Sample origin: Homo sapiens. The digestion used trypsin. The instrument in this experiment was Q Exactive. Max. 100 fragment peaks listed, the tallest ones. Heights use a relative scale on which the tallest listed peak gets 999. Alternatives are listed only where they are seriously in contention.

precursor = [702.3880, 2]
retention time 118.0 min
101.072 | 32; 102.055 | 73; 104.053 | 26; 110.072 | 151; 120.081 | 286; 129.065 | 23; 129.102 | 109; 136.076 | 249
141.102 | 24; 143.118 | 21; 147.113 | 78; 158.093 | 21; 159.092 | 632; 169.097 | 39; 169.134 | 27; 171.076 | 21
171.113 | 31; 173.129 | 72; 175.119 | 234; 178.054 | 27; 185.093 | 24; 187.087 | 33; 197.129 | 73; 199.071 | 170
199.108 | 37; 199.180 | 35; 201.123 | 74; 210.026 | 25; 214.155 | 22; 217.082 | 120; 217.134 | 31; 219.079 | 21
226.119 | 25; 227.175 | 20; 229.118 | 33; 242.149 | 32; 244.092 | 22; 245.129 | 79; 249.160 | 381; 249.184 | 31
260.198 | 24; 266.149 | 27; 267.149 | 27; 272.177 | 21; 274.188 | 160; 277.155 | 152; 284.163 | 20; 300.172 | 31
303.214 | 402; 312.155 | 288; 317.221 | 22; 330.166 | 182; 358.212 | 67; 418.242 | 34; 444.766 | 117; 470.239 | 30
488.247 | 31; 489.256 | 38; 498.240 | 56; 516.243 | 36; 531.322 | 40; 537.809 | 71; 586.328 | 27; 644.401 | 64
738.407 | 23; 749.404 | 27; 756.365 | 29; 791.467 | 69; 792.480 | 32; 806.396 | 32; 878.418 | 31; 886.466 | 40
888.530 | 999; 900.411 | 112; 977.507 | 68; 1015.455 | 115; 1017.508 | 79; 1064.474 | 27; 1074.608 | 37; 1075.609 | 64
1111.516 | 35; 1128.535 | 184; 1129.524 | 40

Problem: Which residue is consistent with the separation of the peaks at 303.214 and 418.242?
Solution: The gap amounts to 115.028; the matching residue is aspartate (D) at residue mass 115.027.

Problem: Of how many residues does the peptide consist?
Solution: It contains 11 residues.

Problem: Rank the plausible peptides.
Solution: ESLWPFLIDKR
Reliability: 99%
Runners-up: none

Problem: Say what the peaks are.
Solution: [(175.119, "y1"), (303.214, "y2"), (418.242, "y3"), (531.322, "y4"), (888.530, "y7"), (444.766, "y7²⁺"), (1074.608, "y8"), (537.809, "y8²⁺"), (217.082, "b2"), (330.166, "b3"), (516.243, "b4"), (158.093, "y1-NH3"), (199.071, "b2-H2O"), (312.155, "b3-H2O"), (102.055, "a1"), (488.247, "a4"), (173.129, "internal-SL-CO"), (199.180, "internal-LI-CO"), (201.123, "internal-SL"), (217.134, "internal-PF-CO"), (227.175, "internal-LI"), (229.118, "internal-ID"), (245.129, "internal-PF"), (272.177, "internal-LW-CO"), (300.172, "internal-LW"), (358.212, "internal-PFL"), (120.081, "immonium F"), (159.092, "immonium W")]

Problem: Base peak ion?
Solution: m/z 888.530 is y7: the last 7 residues (PFLIDKR), charge 1+.

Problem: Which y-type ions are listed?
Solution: y1, y2, y3, y4, y7 and y8.

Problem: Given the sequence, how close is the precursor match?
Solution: The m/z should be 702.3877 in theory, so the error is +0.4 ppm.

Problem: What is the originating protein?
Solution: Methionine adenosyltransferase 2 subunit beta (MAT2B, Q9NZL9), residues 317 to 327.